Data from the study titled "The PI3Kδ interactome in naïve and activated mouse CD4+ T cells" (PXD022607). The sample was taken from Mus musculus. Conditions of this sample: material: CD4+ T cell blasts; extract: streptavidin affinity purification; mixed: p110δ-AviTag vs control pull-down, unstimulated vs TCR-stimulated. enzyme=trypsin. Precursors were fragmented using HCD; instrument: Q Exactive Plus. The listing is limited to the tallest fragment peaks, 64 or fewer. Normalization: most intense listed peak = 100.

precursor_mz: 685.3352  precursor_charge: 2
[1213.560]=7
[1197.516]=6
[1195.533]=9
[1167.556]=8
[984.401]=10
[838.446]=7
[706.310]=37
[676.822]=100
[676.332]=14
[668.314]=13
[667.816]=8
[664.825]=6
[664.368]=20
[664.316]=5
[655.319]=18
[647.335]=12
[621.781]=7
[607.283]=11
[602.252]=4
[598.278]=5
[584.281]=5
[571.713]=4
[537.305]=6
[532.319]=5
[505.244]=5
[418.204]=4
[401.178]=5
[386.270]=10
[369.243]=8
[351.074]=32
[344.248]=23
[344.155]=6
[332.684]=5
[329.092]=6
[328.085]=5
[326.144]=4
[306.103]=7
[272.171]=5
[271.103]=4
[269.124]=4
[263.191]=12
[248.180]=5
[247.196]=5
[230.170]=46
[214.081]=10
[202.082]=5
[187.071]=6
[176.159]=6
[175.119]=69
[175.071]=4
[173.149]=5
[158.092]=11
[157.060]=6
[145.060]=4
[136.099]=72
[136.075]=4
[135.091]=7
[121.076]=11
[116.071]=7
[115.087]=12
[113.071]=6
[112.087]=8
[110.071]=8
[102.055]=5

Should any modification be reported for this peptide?
Yes, namely a TMT 6/10/11-plex tag on the N-terminus.

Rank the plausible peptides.
(+229.16)-RYDSNSGGER (prob. 0.99)

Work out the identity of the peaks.
immonium E = 102.055, immonium R-NH3 = 112.087, immonium Y = 136.075, internal-SG = 145.060, y1-NH3 = 158.092, y1 = 175.119, internal-GE = 187.071, internal-SN = 202.082, whole tag = 230.170, y3-NH3 = 344.155, b1 = 386.270, y4-NH3 = 401.178, y4 = 418.204, b9^2+ = 598.278, y6-NH3 = 602.252, b3-NH3 = 647.335, p-H2O^2+ = 676.332, p-NH3^2+ = 676.822, y7 = 706.310, y9 = 984.401

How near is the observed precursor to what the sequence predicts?
The calculated m/z comes out at 685.3365, for an error of -1.9 ppm.

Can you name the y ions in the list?
y1, y4, y7 and y9.

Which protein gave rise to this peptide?
26S proteasome regulatory subunit 4 (Psmc1, P62192), residues 294 to 303.

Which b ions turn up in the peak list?
b1 and b9.